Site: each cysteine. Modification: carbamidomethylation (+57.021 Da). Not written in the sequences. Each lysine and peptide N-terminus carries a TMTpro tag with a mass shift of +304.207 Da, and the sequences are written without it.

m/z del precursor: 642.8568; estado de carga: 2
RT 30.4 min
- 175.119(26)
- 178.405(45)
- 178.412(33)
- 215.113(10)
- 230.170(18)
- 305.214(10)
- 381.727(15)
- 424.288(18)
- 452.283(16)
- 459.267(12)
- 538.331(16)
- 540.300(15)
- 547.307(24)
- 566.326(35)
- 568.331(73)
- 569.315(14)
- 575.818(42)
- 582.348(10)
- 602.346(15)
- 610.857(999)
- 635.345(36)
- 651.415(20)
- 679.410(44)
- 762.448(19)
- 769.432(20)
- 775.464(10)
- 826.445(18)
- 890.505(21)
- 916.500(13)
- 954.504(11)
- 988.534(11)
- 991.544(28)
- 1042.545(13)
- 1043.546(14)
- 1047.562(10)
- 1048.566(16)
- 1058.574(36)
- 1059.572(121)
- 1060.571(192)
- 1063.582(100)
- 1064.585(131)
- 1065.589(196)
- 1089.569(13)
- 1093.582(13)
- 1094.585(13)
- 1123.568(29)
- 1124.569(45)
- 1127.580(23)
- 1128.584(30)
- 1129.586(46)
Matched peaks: 175.119 -> y1 +R | 459.267 -> y4 +QVG | 452.283 -> b1 +F | 566.326 -> b2 +N | 679.410 -> b3 +L | 826.445 -> b4 +M[+15.9949] | 954.504 -> b5 +Q | 215.113 -> y2-NH3 | 769.432 -> y7-CH4SO | 762.448 -> b4-CH4SO | 890.505 -> b5-CH4SO | 424.288 -> a1 | 538.331 -> a2 | 651.415 -> a3 | 610.857 -> prec-CH4SO 2+ | 305.214 -> cleaved tag
Peptide call: FNLM[+15.9949]QVGR
Probability: 90%
Error: +0.8 ppm
Protein: GTPase-activating protein and VPS9 domain-containing protein 1 (GAPVD1, Q14C86)

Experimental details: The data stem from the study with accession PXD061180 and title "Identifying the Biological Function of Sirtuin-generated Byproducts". Species sampled: Homo sapiens. Conditions of this sample: strain: HCT116; material: cell lysate; extract: soluble fraction after 48-58 °C heat gradient; multiplexed treatments: water control, O-acetyl-ADP-ribose, ADP-ribose, nicotinamide, NAD, AMP (1 mM each). Protease: trypsin. Acquisition: HCD on Orbitrap Fusion Lumos.